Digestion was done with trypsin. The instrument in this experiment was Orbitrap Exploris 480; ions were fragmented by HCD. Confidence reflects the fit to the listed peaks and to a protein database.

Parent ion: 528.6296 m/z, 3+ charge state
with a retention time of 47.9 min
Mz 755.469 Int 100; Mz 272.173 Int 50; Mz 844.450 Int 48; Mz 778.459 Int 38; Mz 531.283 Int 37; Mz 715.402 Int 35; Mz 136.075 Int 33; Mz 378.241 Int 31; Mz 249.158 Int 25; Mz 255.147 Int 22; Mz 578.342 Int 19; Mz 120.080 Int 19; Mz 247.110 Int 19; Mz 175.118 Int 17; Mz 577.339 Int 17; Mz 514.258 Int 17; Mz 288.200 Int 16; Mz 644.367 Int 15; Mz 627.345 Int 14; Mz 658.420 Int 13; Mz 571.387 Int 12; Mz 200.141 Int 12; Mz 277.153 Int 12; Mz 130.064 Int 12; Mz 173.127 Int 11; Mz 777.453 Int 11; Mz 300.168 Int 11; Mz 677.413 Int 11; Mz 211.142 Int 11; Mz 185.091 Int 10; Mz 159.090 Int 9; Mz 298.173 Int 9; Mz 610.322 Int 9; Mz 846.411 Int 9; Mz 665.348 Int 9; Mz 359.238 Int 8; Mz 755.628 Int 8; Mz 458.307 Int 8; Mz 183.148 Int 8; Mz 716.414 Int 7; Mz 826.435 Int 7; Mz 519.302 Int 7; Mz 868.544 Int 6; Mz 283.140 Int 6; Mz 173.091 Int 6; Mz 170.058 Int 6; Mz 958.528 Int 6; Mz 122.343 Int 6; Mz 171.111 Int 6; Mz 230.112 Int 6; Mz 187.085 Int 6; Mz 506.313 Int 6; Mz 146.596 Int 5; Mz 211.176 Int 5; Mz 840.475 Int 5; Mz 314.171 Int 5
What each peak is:
m/z 171.11: b2
m/z 175.12: y1
m/z 288.20: y2
m/z 314.17: y5-NH3++
m/z 514.26: b5
m/z 531.28: y4
m/z 610.32: b6-NH3
m/z 627.35: b6
m/z 644.37: y5
m/z 715.40: y6
m/z 826.44: y7-H2O
m/z 844.45: y7
Potential peptides: {"VANTQLIEALNEIR": 0.99}
Modifications: none | Chemical formula: C68H118N20O23 | Theoretical neutral mass: 1582.8679 Da | Intensity explained: 26% | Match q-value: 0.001 | Order not fixed by the main ion series: V1-A2, N3-Q5, N11-E12